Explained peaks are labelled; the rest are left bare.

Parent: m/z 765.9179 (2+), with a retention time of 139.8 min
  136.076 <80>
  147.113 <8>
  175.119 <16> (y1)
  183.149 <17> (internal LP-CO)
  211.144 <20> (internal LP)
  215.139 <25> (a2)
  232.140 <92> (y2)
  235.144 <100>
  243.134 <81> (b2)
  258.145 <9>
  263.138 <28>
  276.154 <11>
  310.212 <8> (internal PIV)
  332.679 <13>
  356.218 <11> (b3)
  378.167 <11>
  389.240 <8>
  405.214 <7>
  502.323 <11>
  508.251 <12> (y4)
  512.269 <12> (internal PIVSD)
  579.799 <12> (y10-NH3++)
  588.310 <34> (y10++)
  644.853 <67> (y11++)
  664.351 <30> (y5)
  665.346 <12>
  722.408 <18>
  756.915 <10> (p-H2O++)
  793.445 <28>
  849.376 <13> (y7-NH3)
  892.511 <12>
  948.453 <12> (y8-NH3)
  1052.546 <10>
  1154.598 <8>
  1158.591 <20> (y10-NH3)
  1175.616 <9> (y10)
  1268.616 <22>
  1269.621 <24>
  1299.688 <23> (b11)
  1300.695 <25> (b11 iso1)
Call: LELPIVSDRFEGR, high, 99%
Modifications: none; Elemental formula: C68H111N19O21; Theoretical neutral mass: 1529.8202 Da; Intensity explained: 57%; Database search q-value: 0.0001; Measured neutral mass: 1529.821 Da; Residues whose order the peaks leave open: L1-E2, P4-D8, F10-E11
Apparently also in the isolation window: YVDTC[Carbamidomethyl]VAGYLIEK (2+), giving y1 147.113; b2 263.138; y2 276.154; b3 378.167; y3 389.240; y4 502.323; y6 722.408; y7 793.445; y8 892.511; y9 1052.546; y11 1268.616

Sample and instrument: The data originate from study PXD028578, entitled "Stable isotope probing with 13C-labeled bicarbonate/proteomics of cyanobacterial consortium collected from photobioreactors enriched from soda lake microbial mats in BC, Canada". The sample: organism: cyanobacterial consortium (Candidatus Phormidium alkaliphilum with heterotrophic bacteria); material: cell pellet; treatment: 13C-bicarbonate (2% 13C); setting: stirred photobioreactor, 16:8 h light:dark. Protease for the digest: trypsin. Measured on Q Exactive (HCD).